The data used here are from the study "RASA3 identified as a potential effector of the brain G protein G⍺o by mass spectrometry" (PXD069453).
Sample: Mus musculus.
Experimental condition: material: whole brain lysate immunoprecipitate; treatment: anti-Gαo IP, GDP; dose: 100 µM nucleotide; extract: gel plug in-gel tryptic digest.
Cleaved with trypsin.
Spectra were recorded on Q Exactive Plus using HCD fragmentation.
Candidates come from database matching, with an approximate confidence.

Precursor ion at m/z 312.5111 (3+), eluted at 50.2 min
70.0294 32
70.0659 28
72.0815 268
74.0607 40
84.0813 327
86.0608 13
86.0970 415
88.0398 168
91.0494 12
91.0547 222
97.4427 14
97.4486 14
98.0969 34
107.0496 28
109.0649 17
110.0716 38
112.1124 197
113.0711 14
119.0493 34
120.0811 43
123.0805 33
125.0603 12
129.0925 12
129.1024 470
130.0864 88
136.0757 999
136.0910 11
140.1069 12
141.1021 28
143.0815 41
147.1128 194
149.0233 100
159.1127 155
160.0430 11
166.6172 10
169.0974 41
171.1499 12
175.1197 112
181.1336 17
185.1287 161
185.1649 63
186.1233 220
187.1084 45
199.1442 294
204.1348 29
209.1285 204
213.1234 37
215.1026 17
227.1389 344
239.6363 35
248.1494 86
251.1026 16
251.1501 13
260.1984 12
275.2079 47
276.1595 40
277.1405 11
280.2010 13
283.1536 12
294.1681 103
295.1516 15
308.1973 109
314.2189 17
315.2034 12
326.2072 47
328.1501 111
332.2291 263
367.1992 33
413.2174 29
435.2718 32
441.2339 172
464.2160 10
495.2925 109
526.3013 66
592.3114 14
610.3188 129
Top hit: (+26.02)-LSVDYGKK (highly likely)
PTMs: an acetaldehyde adduct on the N-terminus; Intensity explained: 76%; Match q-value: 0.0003
Marked peaks:
147.1128  y1
74.0607  y1^2+
275.2079  y2
332.2291  y3
166.6172  y3^2+
495.2925  y4
248.1494  y4^2+
610.3188  y5
140.1069  b1
227.1389  b2
326.2072  b3
441.2339  b4
129.1024  y1-H2O
130.0864  y1-NH3
314.2189  y3-H2O
315.2034  y3-NH3
239.6363  y4-NH3^2+
592.3114  y5-H2O
209.1285  b2-H2O
308.1973  b3-H2O
112.1124  a1
199.1442  a2
159.1127  int SV-CO
169.0974  int SV-H2O
186.1233  int GK
187.1084  int SV
215.1026  int VD
464.2160  int DYGK
72.0815  immonium V
84.0813  immonium K-NH3
86.0970  immonium L/I
88.0398  immonium D
136.0757  immonium Y